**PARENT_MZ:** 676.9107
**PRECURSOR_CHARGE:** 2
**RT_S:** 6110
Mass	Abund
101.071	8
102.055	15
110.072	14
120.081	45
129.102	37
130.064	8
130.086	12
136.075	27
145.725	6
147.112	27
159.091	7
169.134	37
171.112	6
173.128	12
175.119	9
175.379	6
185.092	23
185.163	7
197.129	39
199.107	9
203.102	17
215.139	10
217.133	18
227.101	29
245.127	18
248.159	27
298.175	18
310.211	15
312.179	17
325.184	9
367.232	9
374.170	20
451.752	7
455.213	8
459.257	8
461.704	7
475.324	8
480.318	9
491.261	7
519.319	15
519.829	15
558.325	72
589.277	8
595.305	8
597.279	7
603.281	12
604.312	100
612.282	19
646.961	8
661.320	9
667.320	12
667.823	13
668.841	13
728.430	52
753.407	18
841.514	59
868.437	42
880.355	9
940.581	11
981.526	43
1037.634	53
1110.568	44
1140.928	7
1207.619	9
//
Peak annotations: y1 +K (147.112), y5 (558.325), y7 +GI (728.430), y8 +I (841.514), y9 +V (940.581), y10 +P (1037.634), y10²⁺ (519.319), b2 +TT (203.102), y1-H2O (129.102), y1-NH3 (130.086), b2-H2O (185.092), b3-H2O (298.175), int(LPV) (310.211), int(PVQ) (325.184), int(PVIG) (367.232), int(PVIGI) (480.318), immonium Q (101.071)
Best hit: TTLPVIGIPVQSK
Estimated confidence: 99%
Molecular formula: C62H109N15O18
Monoisotopic mass: 1351.8075 Da
Backbone bonds with an ion: 7 of 12
Residues the ladder does not order: G7-I8, P9-S12

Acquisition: The material is from Bacillus atrophaeus ATCC 9372. Conditions of this sample: strain: ATCC 9372; material: spores; extract: SDS-PAGE single band, trypsin digest. The sample was digested using trypsin. MS/MS acquired on Q Exactive HF.